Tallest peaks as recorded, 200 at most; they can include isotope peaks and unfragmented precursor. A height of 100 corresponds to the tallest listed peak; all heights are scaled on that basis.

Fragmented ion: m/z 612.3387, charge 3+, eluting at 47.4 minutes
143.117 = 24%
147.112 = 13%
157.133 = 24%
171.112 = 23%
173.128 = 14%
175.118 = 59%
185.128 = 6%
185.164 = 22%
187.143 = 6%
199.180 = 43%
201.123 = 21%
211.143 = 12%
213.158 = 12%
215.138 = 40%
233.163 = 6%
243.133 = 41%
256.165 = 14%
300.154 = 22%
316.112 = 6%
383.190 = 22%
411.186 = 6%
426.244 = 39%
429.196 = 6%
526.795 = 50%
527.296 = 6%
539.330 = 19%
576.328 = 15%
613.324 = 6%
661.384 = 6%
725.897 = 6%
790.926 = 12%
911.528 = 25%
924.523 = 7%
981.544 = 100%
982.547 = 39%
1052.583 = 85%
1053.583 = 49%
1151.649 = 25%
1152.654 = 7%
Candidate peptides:
1. AAIEEGIVAGGGSALIHAAK: 99%
Modified residues: none
Molecular formula: C80H135N23O26
Monoisotopic mass: 1833.9949 Da
Intensity explained: 77%
Cleavages seen: 10 of 19
Neutral mass: 1833.994 Da
Residues the ladder does not order: A1-I3, G6-I7, G11-L15, H17-A19
Peak assignments:
143.117  GI-CO internal
147.112  y1
157.133  AI-CO internal
171.112  GI internal
185.128  AI internal
185.164  IV-CO internal
201.123  y2-NH3
213.158  IV internal
215.138  IE-CO internal
243.133  IE internal
256.165  b3
300.154  EGI internal
316.112  EEG internal
426.244  y4
429.196  IEEG internal
526.795  y12^2
527.296  y12^2 M+1
539.330  y5
576.328  y13^2
661.384  y15^2
725.897  y16^2
924.523  y10
981.544  y11
982.547  y11 M+1
1052.583  y12
1053.583  y12 M+1
1151.649  y13
1152.654  y13 M+1

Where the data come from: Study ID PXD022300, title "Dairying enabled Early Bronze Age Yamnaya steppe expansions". Sample details: organism: Homo sapiens; material: dental calculus (ancient). Protease: trypsin. Which instrument? Q Exactive HF.